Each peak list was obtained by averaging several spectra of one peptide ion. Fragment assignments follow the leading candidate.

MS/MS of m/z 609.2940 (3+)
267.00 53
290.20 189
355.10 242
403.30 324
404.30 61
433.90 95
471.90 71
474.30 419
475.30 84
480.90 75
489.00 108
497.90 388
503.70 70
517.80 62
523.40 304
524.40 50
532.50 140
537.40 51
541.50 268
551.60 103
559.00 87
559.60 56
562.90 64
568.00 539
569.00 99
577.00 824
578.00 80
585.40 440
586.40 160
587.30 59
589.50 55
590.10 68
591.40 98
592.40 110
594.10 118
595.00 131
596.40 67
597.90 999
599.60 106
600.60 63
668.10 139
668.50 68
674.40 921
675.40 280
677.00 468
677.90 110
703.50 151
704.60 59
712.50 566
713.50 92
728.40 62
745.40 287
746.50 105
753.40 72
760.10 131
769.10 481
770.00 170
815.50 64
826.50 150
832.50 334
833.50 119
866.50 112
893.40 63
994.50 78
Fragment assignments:
mz,ion
290.20,y2 +DR
403.30,y3 +L
474.30,y4 +A
674.40,y6 +AE
745.40,y7 +A
832.50,y8 +S
480.90,y9 2+ +Q
753.40,b7
866.50,b8 +L
433.90,b8 2+
994.50,b9 +Q
497.90,b9 2+
541.50,b10 2+ +S
577.00,b11 2+ +A
677.00,b13 2+ +AE
712.50,b14 2+ +A
769.10,b15 2+ +L
826.50,b16 2+ +D
728.40,y7-NH3
471.90,y9-H2O 2+
489.00,b9-H2O 2+
532.50,b10-H2O 2+
568.00,b11-H2O 2+
703.50,b14-H2O 2+
760.10,b15-H2O 2+
404.30,y3 M+1
475.30,y4 M+1
675.40,y6 M+1
746.50,y7 M+1
833.50,y8 M+1
Top candidate: AEQHASELQSAAEALDR (confidence 99%)
Mods: none
Elemental formula: C74H120N24O30
Bond coverage: 9 of 16
Order not fixed by the main ion series: A1-E7, A12-E13

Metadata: The sample is from Rattus norvegicus. The data were collected using CID fragmentation. Fragment m/z values are accurate only to about 0.5.